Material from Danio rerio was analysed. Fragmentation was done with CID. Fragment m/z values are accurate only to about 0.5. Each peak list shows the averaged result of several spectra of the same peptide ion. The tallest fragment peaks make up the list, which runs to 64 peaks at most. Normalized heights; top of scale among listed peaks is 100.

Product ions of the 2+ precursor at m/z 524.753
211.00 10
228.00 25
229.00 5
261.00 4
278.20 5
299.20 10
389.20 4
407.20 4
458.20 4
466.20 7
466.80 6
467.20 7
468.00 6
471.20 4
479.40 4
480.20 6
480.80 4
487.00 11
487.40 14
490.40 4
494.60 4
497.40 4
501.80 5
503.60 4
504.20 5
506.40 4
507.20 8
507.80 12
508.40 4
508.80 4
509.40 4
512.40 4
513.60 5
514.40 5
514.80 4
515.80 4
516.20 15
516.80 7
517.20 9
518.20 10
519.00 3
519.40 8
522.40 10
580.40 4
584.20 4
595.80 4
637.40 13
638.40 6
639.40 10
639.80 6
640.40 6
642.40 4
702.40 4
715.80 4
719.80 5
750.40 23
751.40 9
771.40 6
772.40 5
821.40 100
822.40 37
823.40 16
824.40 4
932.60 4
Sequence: VQALDDEMK 0.99
Elemental formula: C43H73N11O17S
Monoisotopic mass: 1047.4907 Da
Share of listed intensity explained: 49%
Stretches of unproven order: V1-Q2, M8-K9
Labelled peaks: 278.20 (y2), 407.20 (y3), 522.40 (y4), 637.40 (y5), 750.40 (y6), 821.40 (y7), 228.00 (b2), 299.20 (b3), 642.40 (b6), 771.40 (b7), 389.20 (y3-H2O), 504.20 (y4-H2O), 211.00 (b2-NH3), 509.40 (b5-H2O), 638.40 (y5 M+1), 751.40 (y6 M+1), 822.40 (y7 M+1)